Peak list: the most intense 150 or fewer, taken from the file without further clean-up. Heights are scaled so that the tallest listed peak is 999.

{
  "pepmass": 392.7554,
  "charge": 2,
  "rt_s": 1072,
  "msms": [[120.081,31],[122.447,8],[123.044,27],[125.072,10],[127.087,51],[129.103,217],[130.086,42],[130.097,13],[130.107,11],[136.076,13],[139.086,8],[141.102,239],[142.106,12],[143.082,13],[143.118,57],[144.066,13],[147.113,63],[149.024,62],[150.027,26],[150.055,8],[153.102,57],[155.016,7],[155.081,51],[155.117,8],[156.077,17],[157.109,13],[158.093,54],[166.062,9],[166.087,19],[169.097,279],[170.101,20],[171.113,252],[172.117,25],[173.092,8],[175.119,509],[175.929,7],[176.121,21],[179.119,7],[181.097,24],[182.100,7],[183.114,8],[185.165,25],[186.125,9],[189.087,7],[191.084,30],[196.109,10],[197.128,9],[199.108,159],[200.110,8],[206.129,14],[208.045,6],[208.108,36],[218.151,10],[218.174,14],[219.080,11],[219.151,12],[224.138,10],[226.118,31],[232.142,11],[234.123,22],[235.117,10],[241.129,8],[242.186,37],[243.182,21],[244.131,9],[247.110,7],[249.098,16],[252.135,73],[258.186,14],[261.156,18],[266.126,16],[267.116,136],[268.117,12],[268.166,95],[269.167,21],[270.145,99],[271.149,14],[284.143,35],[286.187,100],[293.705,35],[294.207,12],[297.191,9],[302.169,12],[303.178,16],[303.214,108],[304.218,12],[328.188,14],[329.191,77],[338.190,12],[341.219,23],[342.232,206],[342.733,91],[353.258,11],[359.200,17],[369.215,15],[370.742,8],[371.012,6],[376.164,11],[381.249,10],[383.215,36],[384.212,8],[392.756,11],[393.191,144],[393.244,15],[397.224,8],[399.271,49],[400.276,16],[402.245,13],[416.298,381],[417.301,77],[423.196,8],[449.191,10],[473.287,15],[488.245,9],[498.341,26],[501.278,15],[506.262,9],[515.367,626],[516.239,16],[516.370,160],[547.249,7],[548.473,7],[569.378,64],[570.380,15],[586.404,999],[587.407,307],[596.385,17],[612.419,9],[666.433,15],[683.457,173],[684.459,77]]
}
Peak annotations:
175.119  y1+ +R
303.214  y2+ +K
416.298  y3+ +I
515.367  y4+ +V
258.186  y4++
586.404  y5+ +A
293.705  y5++
683.457  y6+ +P
342.232  y6++
199.108  b2+ +TP
270.145  b3+ +A
369.215  b4+ +V
157.109  y1-H2O+
158.093  y1-NH3+
286.187  y2-NH3+
399.271  y3-NH3+
498.341  y4-NH3+
569.378  y5-NH3+
666.433  y6-NH3+
181.097  b2-H2O+
252.135  b3-H2O+
171.113  a2+
341.219  a4+
392.756  p++
141.102  internal-PA-CO
169.097  internal-PA
242.186  internal-IK
268.166  internal-PAV
381.249  internal-PAVI
142.106  internal-PA-CO iso1
170.101  internal-PA iso1
172.117  a2+ iso1
176.121  y1+ iso1
182.100  b2-H2O+ iso1
200.110  b2+ iso1
269.167  internal-PAV iso1
271.149  b3+ iso1
294.207  y5++ iso1
304.218  y2+ iso1
342.733  y6++ iso1
400.276  y3-NH3+ iso1
417.301  y3+ iso1
516.370  y4+ iso1
570.380  y5-NH3+ iso1
587.407  y5+ iso1
684.459  y6+ iso1
Candidate peptides:
* TPAVIKR, probability 99%
Molecular formula: C35H65N11O9 | Monoisotopic mass: 783.4967 Da | Organism: Proteus mirabilis | Observed mass: 783.496 Da | Order not fixed by the main ion series: none

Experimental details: Species listed for the study: Candida albicans and Proteus mirabilis HI4320. Sample conditions: strain: HI4320; medium: KBM cell culture medium; treatment: none (unconditioned medium); time: 5 h. Enzyme used for proteolysis: trypsin. MS instrument: Q Exactive HF.